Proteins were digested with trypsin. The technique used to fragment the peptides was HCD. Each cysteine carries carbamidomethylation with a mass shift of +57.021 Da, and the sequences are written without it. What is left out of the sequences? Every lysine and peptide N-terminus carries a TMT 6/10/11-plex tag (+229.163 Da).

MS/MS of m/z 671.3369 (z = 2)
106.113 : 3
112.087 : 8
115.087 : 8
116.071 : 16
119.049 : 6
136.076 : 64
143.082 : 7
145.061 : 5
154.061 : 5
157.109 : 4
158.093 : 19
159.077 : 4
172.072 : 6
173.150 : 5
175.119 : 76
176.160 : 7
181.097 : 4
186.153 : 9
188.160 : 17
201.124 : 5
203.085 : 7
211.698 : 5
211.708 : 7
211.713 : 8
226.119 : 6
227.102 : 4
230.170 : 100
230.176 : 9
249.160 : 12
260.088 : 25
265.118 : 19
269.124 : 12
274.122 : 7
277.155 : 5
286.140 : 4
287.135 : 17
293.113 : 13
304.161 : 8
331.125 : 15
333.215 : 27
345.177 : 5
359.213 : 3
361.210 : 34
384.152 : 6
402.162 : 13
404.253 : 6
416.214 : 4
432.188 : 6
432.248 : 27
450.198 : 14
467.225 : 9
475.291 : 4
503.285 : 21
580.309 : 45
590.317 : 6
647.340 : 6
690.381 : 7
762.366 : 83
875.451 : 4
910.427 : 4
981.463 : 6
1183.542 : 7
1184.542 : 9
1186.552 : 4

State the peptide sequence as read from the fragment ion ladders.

The 2+ precursor at m/z 671.3369 corresponds to a neutral mass of 1340.659 Da.

For the y series, read from the C-terminus and start from water plus a proton (19.018):
y1 175.119: +156.101 = R
y2 304.161: +129.042 = E
y3 467.225: +163.064 = Y
y4 580.309: +113.084 = L/I
y 910.427: +330.118 = unidentified residues
y 981.463: +71.036 = A
Whole peptide (MH+) minus the last y ion: 360.20 = M with the terminal +229.16

Stepping through the b ions from the N-terminus, beginning from a proton (1.007):
b1 361.210: +360.203 = M with the terminal +229.16
b2 432.248: +71.038 = A
b3 503.285: +71.037 = A
b4 590.317: +87.032 = S
b5 647.340: +57.023 = G
b6 762.366: +115.026 = D
b7 875.451: +113.085 = L/I
Beyond the last b ion, up to the whole peptide (MH+, less water): 448.20 = unidentified residues

Peptide matched to the spectrum: MAASGDIYER, computed mass 1340.660 Da. The steps do not tell L from I, so the letters chosen there are not shown by the ladders.

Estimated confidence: confident, 99%
Fragment assignments: imm. R-NH3 = 112.087, internal-AA-CO = 115.087, imm. Y = 136.076, internal-AA = 143.082, internal-SG = 145.061, y1-H2O+ = 157.109, y1-NH3+ = 158.093, internal-AS = 159.077, y1+ = 175.119, intact tag = 230.170, internal-IY-CO = 249.160, internal-SGD = 260.088, internal-YE-CO = 265.118, internal-IY = 277.155, internal-GDI = 286.140, y2-NH3+ = 287.135, internal-YE = 293.113, y2+ = 304.161, internal-ASGD = 331.125, a1+ = 333.215, b1+ = 361.210, a2+ = 404.253, b2+ = 432.248, y3-NH3+ = 450.198, y3+ = 467.225, a3+ = 475.291, b3+ = 503.285, y4+ = 580.309, b4+ = 590.317, b5+ = 647.340, b6+ = 762.366, b7+ = 875.451, y8+ = 910.427, y9+ = 981.463